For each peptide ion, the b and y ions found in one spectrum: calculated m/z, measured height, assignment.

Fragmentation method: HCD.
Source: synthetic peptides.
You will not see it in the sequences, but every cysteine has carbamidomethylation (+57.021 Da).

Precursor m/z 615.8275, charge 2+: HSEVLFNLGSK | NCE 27
1093.589; 100 = y10
225.098; 96 = b2
1006.557; 69 = y9
778.446; 36 = y7
291.166; 35 = y3
877.514; 32 = y8
665.362; 31 = y6
453.209; 30 = b4
566.293; 26 = b5
354.141; 23 = b3
234.145; 22 = y2
518.293; 20 = y5
404.250; 20 = y4
827.405; 18 = b7
147.113; 14 = y1
713.362; 13 = b6
940.489; 11 = b8
997.510; 9 = b9
1084.542; 8 = b10
499.259; 5 = b9++
470.748; 4 = b8++
414.206; 4 = b7++
357.184; 2 = b6++
542.775; 1 = b10++

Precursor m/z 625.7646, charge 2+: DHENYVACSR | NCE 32
253.093; 100 = b2
998.436; 72 = y8
869.393; 57 = y7
382.136; 32 = b3
592.287; 30 = y5
493.219; 29 = y4
568.251; 25 = y9++
755.350; 23 = y6
496.179; 11 = b4
659.242; 11 = b5
422.182; 8 = y3
758.310; 5 = b6
175.119; 5 = y1
262.151; 5 = y2
829.348; 2 = b7
989.378; 1 = b8

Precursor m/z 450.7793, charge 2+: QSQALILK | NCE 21
373.281; 100 = y3
260.197; 83 = y2
557.402; 68 = y5
486.365; 57 = y4
147.113; 48 = y1
685.461; 27 = y6
772.493; 16 = y7
216.098; 16 = b2
343.234; 15 = y6++
386.750; 6 = y7++
641.362; 3 = b6
528.278; 3 = b5
754.446; 3 = b7
344.156; 2 = b3
415.194; 2 = b4

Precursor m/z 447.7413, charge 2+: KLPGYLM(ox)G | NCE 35
223.075; 100 = y2
559.324; 52 = b5
242.186; 42 = b2
653.296; 40 = y6
672.408; 35 = b6
336.159; 33 = y3
396.261; 5 = b4
336.708; 4 = b6++
339.239; 3 = b3
499.222; 3 = y4
410.225; 2 = b7++
556.244; 1 = y5
766.380; 1 = y7
280.166; 1 = b5++

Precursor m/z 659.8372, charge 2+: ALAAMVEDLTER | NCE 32
175.119; 100 = y1
185.128; 94 = b2
256.166; 73 = b3
861.431; 67 = y7
1134.546; 58 = y10
762.363; 55 = y6
992.472; 52 = y8
1063.509; 48 = y9
518.293; 36 = y4
633.320; 31 = y5
327.203; 25 = b4
304.162; 22 = y2

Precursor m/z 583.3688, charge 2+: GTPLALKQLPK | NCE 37
244.166; 100 = y2
504.334; 83 = y9++
797.524; 59 = y7
613.403; 24 = y5
726.487; 23 = y6
455.808; 23 = y8++
910.608; 19 = y8
357.250; 18 = y3
159.076; 18 = b2
485.308; 17 = y4
147.113; 16 = y1
399.266; 14 = y7++
1007.661; 11 = y9
256.129; 8 = b3
440.250; 6 = b5
369.213; 5 = b4
341.218; 4 = b7++
809.488; 4 = b8
363.747; 3 = y6++
922.572; 3 = b9
553.334; 2 = b6
554.858; 2 = y10++
307.205; 1 = y5++
681.429; 1 = b7

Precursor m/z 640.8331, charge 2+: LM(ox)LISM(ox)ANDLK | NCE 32
261.127; 100 = b2
374.211; 54 = b3
794.371; 49 = y7
1020.539; 39 = y9
907.455; 28 = y8
260.197; 14 = y2
560.304; 11 = y5
375.224; 10 = y3
147.113; 7 = y1
489.267; 7 = y4
707.339; 7 = y6
584.291; 5 = y10++
487.295; 3 = b4
1167.575; 1 = y10
454.231; 1 = y8++
510.773; 1 = y9++
574.327; 1 = b5
792.399; 1 = b7
397.689; 1 = y7++
721.362; 1 = b6
906.442; 1 = b8

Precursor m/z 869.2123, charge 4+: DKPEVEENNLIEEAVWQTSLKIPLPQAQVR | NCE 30
908.531; 100 = y8
698.394; 48 = y6
1097.105; 21 = y19++
1055.464; 21 = b9
883.010; 19 = y15++
349.701; 17 = y6++
1168.548; 15 = b10
1021.615; 14 = y9
528.236; 12 = b9++
584.778; 11 = b10++
1149.710; 9 = y10
1032.584; 9 = y18++
968.062; 8 = y17++
932.544; 8 = y16++
1153.647; 7 = y20++
244.129; 7 = b2
175.119; 7 = y1
941.421; 7 = b8
1281.632; 6 = b11
789.970; 6 = y14++
827.378; 6 = b7
725.941; 5 = y13++
601.342; 5 = y5
1283.655; 5 = b22++
569.293; 4 = b5
473.283; 4 = y4
811.478; 4 = y7
454.769; 4 = y8++
641.320; 3 = b11++
1349.826; 3 = y12
705.841; 3 = b12++
470.225; 3 = b4
1262.794; 3 = y11
1450.874; 2 = y13
1709.823; 2 = b15
402.246; 2 = y3
1578.933; 2 = y14
805.881; 2 = b14++
471.214; 2 = b8++
1610.754; 2 = b14
341.182; 1 = b3

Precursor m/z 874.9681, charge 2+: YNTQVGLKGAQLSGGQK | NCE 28
1143.648; 100 = y12
845.448; 73 = y9
736.415; 52 = y15++
1242.716; 41 = y13
973.543; 39 = y10
278.114; 27 = b2
476.246; 25 = y5
389.214; 19 = y4
507.220; 16 = b4
606.288; 16 = b5
793.436; 16 = y16++
685.891; 16 = y14++
379.161; 14 = b3
1086.627; 13 = y11
589.330; 13 = y6
621.862; 10 = y13++
717.389; 9 = y7
1273.690; 9 = b12
332.193; 8 = y3
147.113; 8 = y1
1032.547; 8 = b10
776.394; 7 = b7
788.426; 7 = y8
1370.775; 7 = y14
1471.823; 6 = y15
1602.823; 5 = b16
275.171; 5 = y2
904.489; 5 = b8
1160.606; 5 = b11
1474.765; 4 = b15
1360.722; 4 = b13
663.310; 4 = b6
801.915; 3 = b16++
961.510; 3 = b9
487.275; 3 = y10++

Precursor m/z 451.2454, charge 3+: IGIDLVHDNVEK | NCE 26
619.822; 100 = y11++
534.770; 19 = y9++
741.353; 19 = y6
591.312; 17 = y10++
840.421; 8 = y7
171.113; 7 = b2
477.256; 7 = y8++
399.224; 6 = b4
604.294; 6 = y5
1068.532; 5 = y9
147.113; 4 = y1
371.180; 4 = y6++
420.714; 3 = y7++
489.256; 3 = b9++
489.267; 3 = y4
276.155; 3 = y2
953.505; 2 = y8
538.790; 2 = b10++
375.224; 1 = y3
284.197; 1 = b3
512.308; 1 = b5
603.312; 1 = b11++
977.505; 1 = b9